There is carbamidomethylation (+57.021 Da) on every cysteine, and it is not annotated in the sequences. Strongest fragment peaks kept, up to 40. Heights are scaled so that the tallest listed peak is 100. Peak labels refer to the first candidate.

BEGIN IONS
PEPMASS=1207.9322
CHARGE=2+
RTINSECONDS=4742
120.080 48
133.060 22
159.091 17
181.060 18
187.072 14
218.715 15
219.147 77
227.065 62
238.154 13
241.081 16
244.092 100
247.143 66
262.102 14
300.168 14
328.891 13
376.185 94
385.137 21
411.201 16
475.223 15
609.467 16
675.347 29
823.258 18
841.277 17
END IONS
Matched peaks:
m/z 120.080: immonium F
m/z 133.060: y(1)
m/z 159.091: immonium W
m/z 187.072: internal-EG
m/z 219.147: a(2)
m/z 244.092: y(2)-H2O
m/z 247.143: b(2)
m/z 262.102: y(2)
m/z 300.168: internal-WL
m/z 376.185: b(3)
m/z 675.347: b(5)
Ranked matches:
  FVEWLQNAEEES[+79.9663]ES[+79.9663]EGEEN (very likely)
Matched intensity: 67%; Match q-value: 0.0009; From protein: eIF5-mimic protein 1 (BZW2, Q9Y6E2); Residues: 401-419; Neutral mass: 2413.850 Da; Residues whose order the peaks leave open: F1-V2, W4-L5, Q6-E17

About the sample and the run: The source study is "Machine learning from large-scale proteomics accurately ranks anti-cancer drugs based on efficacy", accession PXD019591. This sample is of Homo sapiens origin. Sample details: material: cancer cell line. Digest: trypsin. Recorded on Q Exactive Plus.